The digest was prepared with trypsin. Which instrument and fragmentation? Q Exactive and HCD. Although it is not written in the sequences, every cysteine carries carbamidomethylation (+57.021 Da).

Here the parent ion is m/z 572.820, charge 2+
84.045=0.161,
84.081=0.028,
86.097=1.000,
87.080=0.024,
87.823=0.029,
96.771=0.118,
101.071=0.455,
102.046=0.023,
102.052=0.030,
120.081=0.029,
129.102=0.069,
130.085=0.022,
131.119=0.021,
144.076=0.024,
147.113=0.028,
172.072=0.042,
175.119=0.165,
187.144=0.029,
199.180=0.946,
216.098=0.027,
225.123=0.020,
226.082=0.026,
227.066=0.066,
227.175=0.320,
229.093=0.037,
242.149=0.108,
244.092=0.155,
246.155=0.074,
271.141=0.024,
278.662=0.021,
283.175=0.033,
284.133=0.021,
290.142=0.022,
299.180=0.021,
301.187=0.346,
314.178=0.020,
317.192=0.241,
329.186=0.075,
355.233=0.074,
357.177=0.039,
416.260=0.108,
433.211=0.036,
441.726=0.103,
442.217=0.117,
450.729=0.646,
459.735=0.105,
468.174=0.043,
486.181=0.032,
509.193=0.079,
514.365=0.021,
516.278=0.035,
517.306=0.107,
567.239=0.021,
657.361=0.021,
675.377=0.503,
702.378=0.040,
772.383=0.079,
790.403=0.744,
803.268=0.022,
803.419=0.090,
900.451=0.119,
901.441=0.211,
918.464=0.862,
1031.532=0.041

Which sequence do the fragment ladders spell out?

Precursor at m/z 572.820 and 2+, hence neutral mass 1143.625 Da.

From the C-terminus, the y series, with water plus one proton (19.018) as its origin:
y1 175.119: +156.101 = R
y2 246.155: +71.036 = A
y3 317.192: +71.037 = A
y4 416.260: +99.068 = V
y5 517.306: +101.046 = T
y7 675.377: +158.071 = a gap, perhaps A + S, or G + T
y8 790.403: +115.026 = D
y9 918.464: +128.061 = Q
The whole peptide (MH+) lies 226.17 above the last y ion, matching a mass that would fit L/I + L/I

Stepping through the b ions from the N-terminus, beginning from a proton (1.007):
b2 227.175: +226.168 = a mass that would fit L/I + L/I
b3 355.233: +128.058 = Q

Combined: <226.168>QD<158.071>TVAAR. These steps give only the mass of each gap.

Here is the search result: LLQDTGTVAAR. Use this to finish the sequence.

Gap 226.168 -> LL (226.168)
Gap 158.071 -> TG (158.069)
The whole peptide comes to 1143.625 Da, against 1143.625 measured.

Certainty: confident
Peak labels:
imm. Q-NH3	84.05
imm. L/I	86.10
imm. Q	101.07
y1	175.12
a2	199.18
int. QD-CO	216.10
b2	227.18
int. LQ	242.15
int. QD	244.09
y2	246.16
y6-H2O^2+	278.66
y3-H2O	299.18
y3	317.19
y7-H2O^2+	329.19
b3	355.23
int. LQD	357.18
y4	416.26
y9-H2O^2+	450.73
y9^2+	459.74
y10^2+	516.28
y5	517.31
y7-H2O	657.36
y7	675.38
y8	790.40
y9-H2O	900.45
y9-NH3	901.44
y9	918.46